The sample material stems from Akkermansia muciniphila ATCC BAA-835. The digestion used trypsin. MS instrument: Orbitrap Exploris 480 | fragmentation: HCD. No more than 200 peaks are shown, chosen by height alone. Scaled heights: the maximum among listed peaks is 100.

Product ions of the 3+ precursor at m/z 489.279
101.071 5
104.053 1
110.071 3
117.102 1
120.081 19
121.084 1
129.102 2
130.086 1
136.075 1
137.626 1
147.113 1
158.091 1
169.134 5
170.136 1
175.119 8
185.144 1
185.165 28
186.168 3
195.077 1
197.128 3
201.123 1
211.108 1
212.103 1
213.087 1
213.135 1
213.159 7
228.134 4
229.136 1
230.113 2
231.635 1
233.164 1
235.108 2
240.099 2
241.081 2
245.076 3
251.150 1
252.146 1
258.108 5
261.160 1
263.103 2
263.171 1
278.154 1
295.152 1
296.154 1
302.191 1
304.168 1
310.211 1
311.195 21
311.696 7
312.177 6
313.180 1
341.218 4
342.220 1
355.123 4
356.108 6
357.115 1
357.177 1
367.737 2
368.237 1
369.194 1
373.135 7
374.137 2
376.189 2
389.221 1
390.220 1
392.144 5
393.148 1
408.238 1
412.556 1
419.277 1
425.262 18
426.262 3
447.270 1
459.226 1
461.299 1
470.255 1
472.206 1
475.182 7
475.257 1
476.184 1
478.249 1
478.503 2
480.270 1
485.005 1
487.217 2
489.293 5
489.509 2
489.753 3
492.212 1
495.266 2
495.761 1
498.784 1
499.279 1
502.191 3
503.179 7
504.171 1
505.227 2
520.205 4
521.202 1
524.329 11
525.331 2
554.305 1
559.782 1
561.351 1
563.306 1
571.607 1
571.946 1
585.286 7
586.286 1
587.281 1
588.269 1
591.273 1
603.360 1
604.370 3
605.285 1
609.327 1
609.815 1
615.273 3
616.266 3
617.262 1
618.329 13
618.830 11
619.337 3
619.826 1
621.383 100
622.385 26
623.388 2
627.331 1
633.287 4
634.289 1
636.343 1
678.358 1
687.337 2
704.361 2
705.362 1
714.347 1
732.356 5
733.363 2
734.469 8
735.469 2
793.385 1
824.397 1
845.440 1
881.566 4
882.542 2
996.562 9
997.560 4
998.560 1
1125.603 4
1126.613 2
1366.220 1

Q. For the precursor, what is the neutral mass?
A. 1464.815 Da [(m/z − 1.00728) × 3].

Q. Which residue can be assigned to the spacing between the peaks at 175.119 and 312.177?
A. Between the peaks lies a gap of 137.058, matching histidine (H), for which the residue mass is 137.059.

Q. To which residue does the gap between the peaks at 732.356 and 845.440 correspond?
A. A residue mass of 113.084, that of leucine or isoleucine (L/I), matches the observed gap of 113.084.

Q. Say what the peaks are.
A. 175.119 y1 +R, 312.177 y2 +H, 425.262 y3 +L, 213.135 y3++, 524.329 y4 +V, 621.383 y5 +P, 311.195 y5++, 734.469 y6 +L, 367.737 y6++, 996.562 y8 +DF, 498.784 y8++, 1125.603 y9 +E, 563.306 y9++, 627.331 y10++ +Q, 213.159 b2 +LV, 341.218 b3 +Q, 585.286 b5 +ED, 732.356 b6 +F, 845.440 b7 +L, 158.091 y1-NH3, 295.152 y2-NH3, 408.238 y3-NH3, 554.305 y9-H2O++, 618.329 y10-H2O++, 714.347 b6-H2O, 185.165 a2, 704.361 a6, 169.134 int PV-CO, 197.128 int PV, 228.134 int VQ, 230.113 int QE-CO, 233.164 int FL-CO, 235.108 int DF-CO, 240.099 int QE-H2O, 245.076 int ED, 251.150 int LH, 258.108 int QE, 261.160 int FL, 263.103 int DF, 310.211 int LPV, 355.123 int QED-H2O, 357.177 int VQE, 373.135 int QED, 374.137 int EDF-H2O, 376.189 int DFL, 392.144 int EDF, 447.270 int PVLH, 472.206 int VQED, 505.227 int EDFL, 520.205 int QEDF, 101.071 immonium Q, 110.071 immonium H, 120.081 immonium F, 121.084 immonium F iso1, 170.136 int PV-CO iso1, 186.168 a2 iso1, 229.136 int VQ iso1, 311.696 y5++ iso1, 313.180 y2 iso1, 342.220 b3 iso1, 368.237 y6++ iso1, 393.148 int EDF iso1, 426.262 y3 iso1, 525.331 y4 iso1, 586.286 b5 iso1, 618.830 y10-H2O++ iso1, 619.337 y10-H2O++ iso2, 622.385 y5 iso1, 623.388 y5 iso2, 705.362 a6 iso1, 733.363 b6 iso1, 735.469 y6 iso1, 997.560 y8 iso1, 998.560 y8 iso2, 1126.613 y9 iso1

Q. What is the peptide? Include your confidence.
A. LVQEDFLPVLHR, probability 0.99

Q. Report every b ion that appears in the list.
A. b2, b3, b5, b6 and b7.

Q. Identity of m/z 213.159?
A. You are looking at b2 at m/z 213.159, which corresponds to the first 2 residues (LV), charge 1+.

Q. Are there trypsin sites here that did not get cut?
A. There are none.